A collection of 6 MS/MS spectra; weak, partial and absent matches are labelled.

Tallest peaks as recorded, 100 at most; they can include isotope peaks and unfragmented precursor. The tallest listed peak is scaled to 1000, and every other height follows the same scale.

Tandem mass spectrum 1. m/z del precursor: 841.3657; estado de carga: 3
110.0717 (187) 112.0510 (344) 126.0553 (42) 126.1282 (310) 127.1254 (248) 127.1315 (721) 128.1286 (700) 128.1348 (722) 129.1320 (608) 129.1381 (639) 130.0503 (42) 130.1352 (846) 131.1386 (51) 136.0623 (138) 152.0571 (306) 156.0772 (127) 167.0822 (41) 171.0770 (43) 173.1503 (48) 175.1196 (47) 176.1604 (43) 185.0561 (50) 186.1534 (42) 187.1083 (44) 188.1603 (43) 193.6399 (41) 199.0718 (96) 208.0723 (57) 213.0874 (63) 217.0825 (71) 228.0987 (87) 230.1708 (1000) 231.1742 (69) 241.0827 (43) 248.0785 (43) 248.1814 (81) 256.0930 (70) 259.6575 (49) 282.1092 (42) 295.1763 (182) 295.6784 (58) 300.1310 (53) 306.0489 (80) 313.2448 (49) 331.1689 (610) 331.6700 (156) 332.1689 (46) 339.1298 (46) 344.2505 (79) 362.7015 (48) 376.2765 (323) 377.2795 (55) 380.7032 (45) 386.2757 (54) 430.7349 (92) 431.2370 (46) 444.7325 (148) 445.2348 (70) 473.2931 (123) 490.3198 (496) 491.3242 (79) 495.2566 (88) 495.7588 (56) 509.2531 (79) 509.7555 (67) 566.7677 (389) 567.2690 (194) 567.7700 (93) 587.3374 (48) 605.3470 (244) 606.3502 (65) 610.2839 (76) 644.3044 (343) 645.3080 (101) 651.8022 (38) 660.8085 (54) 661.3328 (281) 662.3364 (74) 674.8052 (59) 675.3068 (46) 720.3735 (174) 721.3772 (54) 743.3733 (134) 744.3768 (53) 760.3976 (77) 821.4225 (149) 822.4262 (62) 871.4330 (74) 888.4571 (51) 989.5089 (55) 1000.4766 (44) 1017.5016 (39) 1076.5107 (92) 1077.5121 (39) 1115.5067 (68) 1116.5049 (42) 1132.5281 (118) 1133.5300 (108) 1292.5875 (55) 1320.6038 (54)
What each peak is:
- y(1) +K(+229.16), 376.2765
- y(2) +N, 490.3198
- y(3) +D, 605.3470
- y(4) +D, 720.3735
- y(5) +T, 821.4225
- b(1) +(+229.16)-R, 386.2757
- b(1)²⁺, 193.6399
- b(3) +C(+57.02)D, 661.3328
- b(3)²⁺, 331.1689
- b(4) +V, 760.3976
- b(4)²⁺, 380.7032
- b(5) +Q, 888.4571
- b(5)²⁺, 444.7325
- b(6) +E, 1017.5016
- b(6)²⁺, 509.2531
- b(7) +D, 1132.5281
- b(7)²⁺, 566.7677
- b(8)²⁺ +S, 610.2839
- b(9)²⁺ +E, 674.8052
- y(2)-NH3, 473.2931
- y(3)-H2O, 587.3374
- y(8)-H3PO4, 1076.5107
- y(10)-H3PO4, 1292.5875
- b(3)-NH3, 644.3044
- b(4)-NH3, 743.3733
- b(5)-NH3, 871.4330
- b(6)-NH3, 1000.4766
- b(7)-NH3, 1115.5067
- a(6), 989.5089
- internal SE-H2O, 199.0718
- internal SE, 217.0825
- cleaved tag, 230.1708
- reporter ion, 126.1282
- reporter ion, 127.1254
- reporter ion, 127.1315
- reporter ion, 128.1286
- reporter ion, 128.1348
- reporter ion, 129.1320
- reporter ion, 129.1381
- reporter ion, 130.1352
- reporter ion, 131.1386
- cleaved tag isotope, 231.1742
- b(3)²⁺ isotope, 331.6700
- b(3)²⁺ 2nd isotope, 332.1689
- y(1) isotope, 377.2795
- b(5)²⁺ isotope, 445.2348
- y(2) isotope, 491.3242
- b(6)²⁺ isotope, 509.7555
- b(7)²⁺ isotope, 567.2690
- b(7)²⁺ 2nd isotope, 567.7700
- y(3) isotope, 606.3502
- b(3)-NH3 isotope, 645.3080
- b(3) isotope, 662.3364
- b(9)²⁺ isotope, 675.3068
- y(4) isotope, 721.3772
- b(4)-NH3 isotope, 744.3768
- y(5) isotope, 822.4262
- y(8)-H3PO4 isotope, 1077.5121
- b(7)-NH3 isotope, 1116.5049
- b(7) isotope, 1133.5300
Proposed peptide: (+229.16)-RC(+57.02)DVQEDSEGS(+79.97)ETDDNK(+229.16)
Confidence: strong, 95%
Could also be: nothing close
Calculated monoisotopic mass: 2521.0682 Da
Mass error: +2.8 ppm
Explained intensity: 79%
Cleavages seen: 13 of 16
Order taken from the database: C2-D3, G10-E12

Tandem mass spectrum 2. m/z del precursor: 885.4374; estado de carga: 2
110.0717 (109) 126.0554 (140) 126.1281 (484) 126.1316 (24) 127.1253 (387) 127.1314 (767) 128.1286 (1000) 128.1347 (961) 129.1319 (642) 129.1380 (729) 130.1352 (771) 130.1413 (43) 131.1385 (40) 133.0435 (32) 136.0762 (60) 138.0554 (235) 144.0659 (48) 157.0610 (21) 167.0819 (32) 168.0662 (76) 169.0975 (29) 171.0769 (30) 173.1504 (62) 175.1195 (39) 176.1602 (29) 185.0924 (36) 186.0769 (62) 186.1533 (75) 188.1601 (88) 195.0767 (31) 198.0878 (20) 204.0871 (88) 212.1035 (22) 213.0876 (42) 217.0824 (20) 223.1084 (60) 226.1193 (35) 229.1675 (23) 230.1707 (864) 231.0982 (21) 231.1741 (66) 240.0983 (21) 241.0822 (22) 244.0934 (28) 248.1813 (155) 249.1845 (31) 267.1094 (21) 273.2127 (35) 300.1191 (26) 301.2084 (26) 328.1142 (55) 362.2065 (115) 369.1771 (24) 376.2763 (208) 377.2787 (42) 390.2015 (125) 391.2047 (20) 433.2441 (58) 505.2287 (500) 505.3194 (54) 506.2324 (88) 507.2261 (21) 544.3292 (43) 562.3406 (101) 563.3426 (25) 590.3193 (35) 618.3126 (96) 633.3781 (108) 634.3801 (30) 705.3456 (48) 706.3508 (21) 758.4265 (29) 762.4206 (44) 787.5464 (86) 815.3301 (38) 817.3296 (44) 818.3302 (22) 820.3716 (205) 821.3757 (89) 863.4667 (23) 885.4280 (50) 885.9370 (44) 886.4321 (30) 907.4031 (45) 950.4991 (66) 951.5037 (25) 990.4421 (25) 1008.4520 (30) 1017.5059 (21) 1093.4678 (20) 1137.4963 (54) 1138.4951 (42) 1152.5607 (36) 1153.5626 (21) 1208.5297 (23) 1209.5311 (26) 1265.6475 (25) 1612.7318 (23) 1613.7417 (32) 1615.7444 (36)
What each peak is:
- y(1) +K(+229.16), 376.2763
- y(2) +Q(+0.98), 505.3194
- y(3) +G, 562.3406
- y(4) +A, 633.3781
- y(5) +E, 762.4206
- y(6) +T, 863.4667
- y(7) +S, 950.4991
- y(9) +SN(+0.98), 1152.5607
- y(10) +I, 1265.6475
- b(1) +(+229.16)-C(+57.02), 390.2015
- b(2) +D, 505.2287
- b(3) +I, 618.3126
- b(4) +S, 705.3456
- b(5) +N(+0.98), 820.3716
- b(6) +S, 907.4031
- b(7) +T, 1008.4520
- b(8) +E, 1137.4963
- b(9) +A, 1208.5297
- y(3)-H2O, 544.3292
- b(7)-H2O, 990.4421
- a(1), 362.2065
- a(3), 590.3193
- precursor²⁺, 885.4280
- imm(C(cam)), 133.0435
- cleaved tag, 230.1707
- reporter ion, 126.1281
- reporter ion, 126.1316
- reporter ion, 127.1253
- reporter ion, 127.1314
- reporter ion, 128.1286
- reporter ion, 128.1347
- reporter ion, 129.1319
- reporter ion, 129.1380
- reporter ion, 130.1352
- reporter ion, 130.1413
- reporter ion, 131.1385
- cleaved tag isotope, 231.1741
- y(1) isotope, 377.2787
- b(1) isotope, 391.2047
- b(2) isotope, 506.2324
- y(3) isotope, 563.3426
- y(4) isotope, 634.3801
- b(4) isotope, 706.3508
- b(5) isotope, 821.3757
- precursor²⁺ isotope, 885.9370
- precursor²⁺ 2nd isotope, 886.4321
- y(7) isotope, 951.5037
- b(8) isotope, 1138.4951
- y(9) isotope, 1153.5626
- b(9) isotope, 1209.5311
Proposed peptide: (+229.16)-C(+57.02)DISN(+0.98)STEAGQ(+0.98)K(+229.16)
Confidence: very strong, 99%
Could also be: nothing close
Calculated monoisotopic mass: 1768.8555 Da
Mass error: +2.7 ppm
Explained intensity: 80%
Cleavages seen: 11 of 11
Order taken from the database: none

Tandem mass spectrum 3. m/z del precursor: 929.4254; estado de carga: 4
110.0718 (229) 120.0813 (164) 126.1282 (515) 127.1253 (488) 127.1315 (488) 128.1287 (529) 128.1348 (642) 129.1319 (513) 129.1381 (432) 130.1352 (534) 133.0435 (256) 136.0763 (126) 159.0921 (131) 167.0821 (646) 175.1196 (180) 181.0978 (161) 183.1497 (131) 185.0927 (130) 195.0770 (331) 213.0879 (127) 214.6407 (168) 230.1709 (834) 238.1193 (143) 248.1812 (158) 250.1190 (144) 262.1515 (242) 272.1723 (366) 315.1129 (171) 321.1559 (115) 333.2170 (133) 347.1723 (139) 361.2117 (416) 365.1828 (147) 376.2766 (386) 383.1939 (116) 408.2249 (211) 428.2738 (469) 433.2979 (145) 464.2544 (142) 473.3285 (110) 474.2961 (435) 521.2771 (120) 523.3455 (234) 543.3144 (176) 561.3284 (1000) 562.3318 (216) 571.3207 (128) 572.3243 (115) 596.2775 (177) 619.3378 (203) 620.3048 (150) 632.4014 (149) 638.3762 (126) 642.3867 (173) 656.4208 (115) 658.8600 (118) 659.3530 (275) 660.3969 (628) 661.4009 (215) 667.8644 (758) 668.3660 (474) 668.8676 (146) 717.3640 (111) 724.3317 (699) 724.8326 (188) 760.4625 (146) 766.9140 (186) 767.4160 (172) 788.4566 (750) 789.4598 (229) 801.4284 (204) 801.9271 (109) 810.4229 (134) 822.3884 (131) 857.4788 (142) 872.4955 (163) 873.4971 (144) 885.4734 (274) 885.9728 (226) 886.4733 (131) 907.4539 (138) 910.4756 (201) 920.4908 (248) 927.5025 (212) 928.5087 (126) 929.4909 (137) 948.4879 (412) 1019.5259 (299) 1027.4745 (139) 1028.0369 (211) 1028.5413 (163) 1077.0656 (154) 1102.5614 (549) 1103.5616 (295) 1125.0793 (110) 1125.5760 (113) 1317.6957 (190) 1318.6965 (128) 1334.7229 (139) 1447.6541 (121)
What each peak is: none
Proposed peptide: no confident match

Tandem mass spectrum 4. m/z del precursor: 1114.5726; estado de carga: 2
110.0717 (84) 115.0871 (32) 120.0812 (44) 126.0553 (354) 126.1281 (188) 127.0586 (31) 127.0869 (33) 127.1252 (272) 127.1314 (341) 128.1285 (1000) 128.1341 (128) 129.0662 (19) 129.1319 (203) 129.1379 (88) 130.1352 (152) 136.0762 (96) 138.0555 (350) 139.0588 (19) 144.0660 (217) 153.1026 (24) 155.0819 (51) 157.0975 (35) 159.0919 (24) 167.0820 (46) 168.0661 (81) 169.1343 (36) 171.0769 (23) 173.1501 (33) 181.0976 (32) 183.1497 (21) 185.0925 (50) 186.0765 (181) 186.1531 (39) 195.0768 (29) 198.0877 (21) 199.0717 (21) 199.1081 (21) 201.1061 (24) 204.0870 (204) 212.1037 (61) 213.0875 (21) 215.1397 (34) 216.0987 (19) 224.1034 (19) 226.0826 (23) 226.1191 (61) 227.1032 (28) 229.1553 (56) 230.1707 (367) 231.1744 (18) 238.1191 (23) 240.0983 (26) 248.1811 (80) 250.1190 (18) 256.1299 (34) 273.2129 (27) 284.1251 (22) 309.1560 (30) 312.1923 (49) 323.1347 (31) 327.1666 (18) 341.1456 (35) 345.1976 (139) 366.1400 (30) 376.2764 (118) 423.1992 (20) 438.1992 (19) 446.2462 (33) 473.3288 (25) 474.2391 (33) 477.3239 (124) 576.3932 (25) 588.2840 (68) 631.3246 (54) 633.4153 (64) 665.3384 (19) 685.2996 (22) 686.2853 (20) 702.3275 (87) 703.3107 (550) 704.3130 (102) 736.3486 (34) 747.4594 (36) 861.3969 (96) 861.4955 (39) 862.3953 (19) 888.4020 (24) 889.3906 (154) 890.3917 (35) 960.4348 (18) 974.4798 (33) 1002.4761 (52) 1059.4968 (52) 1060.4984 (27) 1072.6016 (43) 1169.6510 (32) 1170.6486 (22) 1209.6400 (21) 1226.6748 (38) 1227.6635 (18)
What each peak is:
- y(1) +K(+229.16), 376.2764
- y(2) +T, 477.3239
- y(3) +V, 576.3932
- y(4) +G, 633.4153
- y(5) +N, 747.4594
- y(6) +N, 861.4955
- y(8) +PN, 1072.6016
- y(9) +P, 1169.6510
- y(10) +G, 1226.6748
- b(1) +(+229.16)-D, 345.1976
- b(2) +Q(+0.98), 474.2391
- b(3) +N, 588.2840
- b(4) +D, 703.3107
- b(5) +W, 889.3906
- b(6) +I, 1002.4761
- b(7) +G, 1059.4968
- y(10)-NH3, 1209.6400
- b(4)-H2O, 685.2996
- b(4)-NH3, 686.2853
- a(2), 446.2462
- a(5), 861.3969
- a(6), 974.4798
- internal PPN, 309.1560
- internal PPNN, 423.1992
- imm(W), 159.0919
- cleaved tag, 230.1707
- reporter ion, 126.1281
- reporter ion, 127.1252
- reporter ion, 127.1314
- reporter ion, 128.1285
- reporter ion, 128.1341
- reporter ion, 129.1319
- reporter ion, 129.1379
- reporter ion, 130.1352
- cleaved tag isotope, 231.1744
- b(4) isotope, 704.3130
- a(5) isotope, 862.3953
- b(5) isotope, 890.3917
- b(7) isotope, 1060.4984
- y(9) isotope, 1170.6486
- y(10) isotope, 1227.6635
Proposed peptide: (+229.16)-DQ(+0.98)NDWIGPPNNNGVTK(+229.16)
Confidence: weak, 50%
Could also be: (+229.16)-DQN(+0.98)DWIGPPNNNGVTK(+229.16) (weak, 45%)

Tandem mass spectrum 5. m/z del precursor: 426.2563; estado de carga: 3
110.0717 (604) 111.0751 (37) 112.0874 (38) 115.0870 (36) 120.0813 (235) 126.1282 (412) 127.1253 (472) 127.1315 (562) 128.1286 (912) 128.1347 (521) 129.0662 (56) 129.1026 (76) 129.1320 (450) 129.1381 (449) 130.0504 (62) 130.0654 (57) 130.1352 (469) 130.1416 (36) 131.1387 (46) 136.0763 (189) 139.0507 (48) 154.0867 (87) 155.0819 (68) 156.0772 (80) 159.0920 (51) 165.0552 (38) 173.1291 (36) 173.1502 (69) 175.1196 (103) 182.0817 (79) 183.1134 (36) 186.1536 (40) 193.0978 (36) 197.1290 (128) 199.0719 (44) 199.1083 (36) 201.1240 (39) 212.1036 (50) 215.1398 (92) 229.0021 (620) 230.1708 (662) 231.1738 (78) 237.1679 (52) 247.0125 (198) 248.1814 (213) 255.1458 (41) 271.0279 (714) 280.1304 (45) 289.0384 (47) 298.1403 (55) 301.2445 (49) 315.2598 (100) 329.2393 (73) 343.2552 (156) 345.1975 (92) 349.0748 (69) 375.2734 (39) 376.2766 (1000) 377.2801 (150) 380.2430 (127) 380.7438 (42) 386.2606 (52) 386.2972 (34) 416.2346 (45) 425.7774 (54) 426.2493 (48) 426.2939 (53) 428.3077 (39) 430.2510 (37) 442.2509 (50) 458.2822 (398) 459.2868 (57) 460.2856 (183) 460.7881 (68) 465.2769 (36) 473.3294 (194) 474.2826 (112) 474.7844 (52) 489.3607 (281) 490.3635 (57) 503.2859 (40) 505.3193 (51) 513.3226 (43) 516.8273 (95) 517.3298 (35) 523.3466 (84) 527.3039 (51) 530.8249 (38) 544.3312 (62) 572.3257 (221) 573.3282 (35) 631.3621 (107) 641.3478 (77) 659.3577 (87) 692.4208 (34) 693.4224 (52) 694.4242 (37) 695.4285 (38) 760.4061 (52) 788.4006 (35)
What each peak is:
- y(1) +K(+229.16), 376.2766
- y(2) +I, 489.3607
- b(1) +(+229.16)-L, 343.2552
- b(2) +N(+0.98), 458.2822
- b(3) +N, 572.3257
- b(4) +S, 659.3577
- b(5) +Q(+0.98), 788.4006
- b(4)-H2O, 641.3478
- a(1), 315.2598
- a(3), 544.3312
- a(4), 631.3621
- a(5), 760.4061
- precursor³⁺, 426.2493
- cleaved tag, 230.1708
- reporter ion, 126.1282
- reporter ion, 127.1253
- reporter ion, 127.1315
- reporter ion, 128.1286
- reporter ion, 128.1347
- reporter ion, 129.1320
- reporter ion, 129.1381
- reporter ion, 130.1352
- reporter ion, 130.1416
- reporter ion, 131.1387
- cleaved tag isotope, 231.1738
- y(1) isotope, 377.2801
- b(2) isotope, 459.2868
- y(2) isotope, 490.3635
- b(3) isotope, 573.3282
Proposed peptide: (+229.16)-LN(+0.98)NSQ(+0.98)IK(+229.16)
Confidence: very strong, 98%
Could also be: nothing close
Calculated monoisotopic mass: 1275.7440 Da
Mass error: +2.4 ppm
Explained intensity: 55%
Cleavages seen: 6 of 6
Order taken from the database: none

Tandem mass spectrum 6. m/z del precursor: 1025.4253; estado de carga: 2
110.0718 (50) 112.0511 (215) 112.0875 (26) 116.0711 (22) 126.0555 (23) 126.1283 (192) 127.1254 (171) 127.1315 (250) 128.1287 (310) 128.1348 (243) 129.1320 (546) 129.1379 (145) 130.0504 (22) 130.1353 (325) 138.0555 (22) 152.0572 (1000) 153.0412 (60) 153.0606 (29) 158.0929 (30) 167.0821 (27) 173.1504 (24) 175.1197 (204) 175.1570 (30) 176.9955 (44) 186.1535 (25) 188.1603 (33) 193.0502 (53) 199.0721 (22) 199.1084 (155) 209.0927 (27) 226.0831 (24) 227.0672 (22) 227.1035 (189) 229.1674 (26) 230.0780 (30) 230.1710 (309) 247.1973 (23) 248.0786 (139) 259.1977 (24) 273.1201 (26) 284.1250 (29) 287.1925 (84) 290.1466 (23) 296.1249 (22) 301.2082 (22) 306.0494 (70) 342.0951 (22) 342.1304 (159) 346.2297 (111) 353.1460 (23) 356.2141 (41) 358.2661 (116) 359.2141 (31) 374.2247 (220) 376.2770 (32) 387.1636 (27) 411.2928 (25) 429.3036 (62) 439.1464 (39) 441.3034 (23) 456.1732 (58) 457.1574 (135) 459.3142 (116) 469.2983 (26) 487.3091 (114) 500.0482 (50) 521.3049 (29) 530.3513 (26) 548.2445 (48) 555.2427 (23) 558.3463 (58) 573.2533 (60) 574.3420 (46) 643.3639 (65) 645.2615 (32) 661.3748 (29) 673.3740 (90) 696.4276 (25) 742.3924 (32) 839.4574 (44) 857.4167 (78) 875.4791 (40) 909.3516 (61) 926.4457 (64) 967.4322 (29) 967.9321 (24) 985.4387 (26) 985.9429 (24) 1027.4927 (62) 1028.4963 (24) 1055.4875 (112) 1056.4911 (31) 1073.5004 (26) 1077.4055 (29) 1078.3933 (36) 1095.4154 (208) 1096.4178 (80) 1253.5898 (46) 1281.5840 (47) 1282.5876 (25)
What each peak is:
- y(1) +R, 175.1197
- y(2) +D, 290.1466
- y(5) +GSN, 548.2445
- y(8) +SC(+57.02)N, 909.3516
- y(10) +GE, 1095.4154
- b(1) +(+229.16)-G, 287.1925
- b(2) +S, 374.2247
- b(3) +I, 487.3091
- b(4) +S, 574.3420
- y(1)-NH3, 158.0929
- y(2)-NH3, 273.1201
- y(3)-NH3, 387.1636
- y(6)-NH3, 645.2615
- y(10)-H2O, 1077.4055
- y(10)-NH3, 1078.3933
- b(2)-H2O, 356.2141
- b(3)-H2O, 469.2983
- b(5)-H3PO4, 643.3639
- a(1), 259.1977
- a(2), 346.2297
- a(3), 459.3142
- imm(R-NH3), 112.0875
- cleaved tag, 230.1710
- reporter ion, 126.1283
- reporter ion, 127.1254
- reporter ion, 127.1315
- reporter ion, 128.1287
- reporter ion, 128.1348
- reporter ion, 129.1320
- reporter ion, 129.1379
- reporter ion, 130.1353
- y(10) isotope, 1096.4178
Proposed peptide: (+229.16)-GSISS(+79.97)VDGESC(+57.02)NGSNDR
Confidence: strong, 95%
Could also be: nothing close
Calculated monoisotopic mass: 2048.8309 Da
Mass error: +2.5 ppm
Explained intensity: 49%
Cleavages seen: 9 of 16
Order taken from the database: S5-D7, G8-E9, S10-N12, G13-N15

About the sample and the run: In terms of species, the sample is from Mus musculus. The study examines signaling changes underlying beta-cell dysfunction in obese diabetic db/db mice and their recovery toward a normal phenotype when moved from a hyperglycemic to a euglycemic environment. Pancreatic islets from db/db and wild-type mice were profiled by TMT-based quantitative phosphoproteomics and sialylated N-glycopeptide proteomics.